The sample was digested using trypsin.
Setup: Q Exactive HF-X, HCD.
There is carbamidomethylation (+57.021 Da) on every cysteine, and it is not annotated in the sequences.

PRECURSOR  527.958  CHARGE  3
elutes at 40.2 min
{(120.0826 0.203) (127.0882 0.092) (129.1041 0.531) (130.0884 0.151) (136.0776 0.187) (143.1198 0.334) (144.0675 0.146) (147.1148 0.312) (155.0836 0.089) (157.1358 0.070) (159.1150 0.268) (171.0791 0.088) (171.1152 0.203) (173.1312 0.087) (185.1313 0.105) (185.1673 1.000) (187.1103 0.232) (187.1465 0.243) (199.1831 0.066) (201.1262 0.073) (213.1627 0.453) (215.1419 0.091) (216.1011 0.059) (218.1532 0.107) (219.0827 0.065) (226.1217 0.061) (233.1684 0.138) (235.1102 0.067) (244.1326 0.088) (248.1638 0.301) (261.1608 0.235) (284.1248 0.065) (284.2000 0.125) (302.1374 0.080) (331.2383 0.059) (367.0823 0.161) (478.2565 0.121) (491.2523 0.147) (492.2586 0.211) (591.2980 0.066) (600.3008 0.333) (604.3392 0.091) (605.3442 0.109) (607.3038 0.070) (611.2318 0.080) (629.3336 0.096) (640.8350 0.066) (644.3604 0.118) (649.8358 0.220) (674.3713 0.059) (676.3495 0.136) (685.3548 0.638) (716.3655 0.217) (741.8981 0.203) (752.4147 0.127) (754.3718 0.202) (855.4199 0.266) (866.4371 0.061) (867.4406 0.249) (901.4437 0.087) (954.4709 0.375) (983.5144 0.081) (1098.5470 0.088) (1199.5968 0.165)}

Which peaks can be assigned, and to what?
147.11 [y_1] | 248.16 [y_2] | 478.26 [y_4] | 607.30 [y_5] | 754.37 [y_6] | 855.42 [y_7] | 983.51 [y_8] | 492.26 [y_8^2+] | 1098.55 [y_9] | 1199.60 [y_10] | 600.30 [y_10^2+] | 649.84 [y_11^2+] | 685.35 [y_12^2+] | 741.90 [y_13^2+] | 213.16 [b_2] | 284.20 [b_3] | 129.10 [y_1-H2O] | 130.09 [y_1-NH3] | 591.30 [y_10-H2O^2+] | 640.84 [y_11-H2O^2+] | 676.35 [y_12-H2O^2+] | 185.17 [a_2] | 143.12 [internal AV-CO] | 157.14 [internal LA-CO] | 171.12 [internal AV] | 173.13 [internal VT-CO] | 185.13 [internal LA] | 201.13 [internal VT] | 244.13 [internal DK] | 120.08 [immonium F]

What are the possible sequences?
{"VLAVTDKTFETETK": "99%"}

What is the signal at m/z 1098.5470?
The signal at m/z 1098.5470 is annotated y_9: the last 9 residues (DKTFETETK), charge 1+.

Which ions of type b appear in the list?
b2 and b3.

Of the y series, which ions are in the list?
y1, y2, y4, y5, y6, y7, y8, y9, y10, y11, y12 and y13.

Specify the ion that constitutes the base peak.
m/z 185.1673 is due to a_2, that is, the first 2 residues (VL), charge 1+, minus CO.